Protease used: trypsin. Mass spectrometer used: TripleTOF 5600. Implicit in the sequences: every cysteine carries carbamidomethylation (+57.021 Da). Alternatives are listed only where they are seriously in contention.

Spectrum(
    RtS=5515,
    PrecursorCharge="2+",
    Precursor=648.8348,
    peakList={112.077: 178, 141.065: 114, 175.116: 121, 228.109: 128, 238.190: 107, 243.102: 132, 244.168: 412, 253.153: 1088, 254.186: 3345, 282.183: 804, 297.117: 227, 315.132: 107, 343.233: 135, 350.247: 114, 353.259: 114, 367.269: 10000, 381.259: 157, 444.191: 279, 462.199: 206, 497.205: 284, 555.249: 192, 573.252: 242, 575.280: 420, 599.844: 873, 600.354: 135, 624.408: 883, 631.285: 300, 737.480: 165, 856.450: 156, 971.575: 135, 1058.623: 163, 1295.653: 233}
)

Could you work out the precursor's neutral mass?
Multiplying (m/z − 1.00728) by 2 gives a neutral mass of 1295.655 Da.

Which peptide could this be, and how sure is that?
S(+79.97)ASSFIPLAVPK (confidence 98%)

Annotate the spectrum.
141.065,b2-H3PO4
244.168,y2
315.132,b4-H3PO4
343.233,y3
462.199,b5-H3PO4
575.280,b6-H3PO4
599.844,p-H3PO4++
624.408,y6
737.480,y7
856.450,b9-H3PO4
971.575,y9
1058.623,y10

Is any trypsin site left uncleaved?
None present.